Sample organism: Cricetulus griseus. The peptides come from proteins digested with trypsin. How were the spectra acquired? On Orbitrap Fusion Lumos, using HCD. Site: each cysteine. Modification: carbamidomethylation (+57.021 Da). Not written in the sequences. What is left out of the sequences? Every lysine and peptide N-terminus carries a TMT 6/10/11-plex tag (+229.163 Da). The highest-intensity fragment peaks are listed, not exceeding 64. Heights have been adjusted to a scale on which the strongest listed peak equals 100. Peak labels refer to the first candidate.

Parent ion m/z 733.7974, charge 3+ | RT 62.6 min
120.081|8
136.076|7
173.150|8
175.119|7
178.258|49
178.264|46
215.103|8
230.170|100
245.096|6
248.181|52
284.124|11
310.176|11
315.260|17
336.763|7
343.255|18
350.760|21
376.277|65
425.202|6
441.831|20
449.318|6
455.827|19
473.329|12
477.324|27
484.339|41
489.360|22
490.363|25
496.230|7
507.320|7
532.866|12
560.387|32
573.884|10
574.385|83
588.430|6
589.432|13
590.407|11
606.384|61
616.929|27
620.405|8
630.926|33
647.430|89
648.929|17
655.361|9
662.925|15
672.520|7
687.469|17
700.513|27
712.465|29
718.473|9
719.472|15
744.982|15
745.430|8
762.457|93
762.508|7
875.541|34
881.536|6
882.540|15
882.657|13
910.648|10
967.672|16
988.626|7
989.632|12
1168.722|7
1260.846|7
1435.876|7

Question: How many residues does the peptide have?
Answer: 14 residues long.

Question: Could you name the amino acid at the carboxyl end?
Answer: The residue is lysine (K).

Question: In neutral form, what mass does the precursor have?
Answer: Neutral mass = 3 × (m/z − 1.00728) = 2198.370 Da.

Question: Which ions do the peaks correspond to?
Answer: {"y(1)": 376.277, "y(2)": 477.324, "y(3)": 590.407, "y(4)": 647.430, "y(5)": 762.457, "y(6)": 875.541, "y(7)": 988.626, "b(1)": 343.255, "b(2)": 700.513, "b(2)^2": 350.760, "b(4)": 910.648, "b(4)^2": 455.827, "b(5)": 967.672, "b(5)^2": 484.339, "b(6)^2": 532.866, "b(7)^2": 606.384, "b(8)^2": 662.925, "b(9)^2": 719.472, "y(5)-17": 745.430, "y(9)-64": 1168.722, "y(12)-64": 1435.876, "b(8)-64": 1260.846, "a(1)": 315.260, "a(2)": 672.520, "a(4)": 882.657, "precursor-64^3": 712.465, "int PM[+15.9949]": 245.096, "cleaved tag": 230.170}

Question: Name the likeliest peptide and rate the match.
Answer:
1. IKPLGPM[+15.9949]LLN[+0.9840]GLTK (very high)

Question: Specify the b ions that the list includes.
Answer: b1, b2, b4, b5, b6, b7, b8 and b9.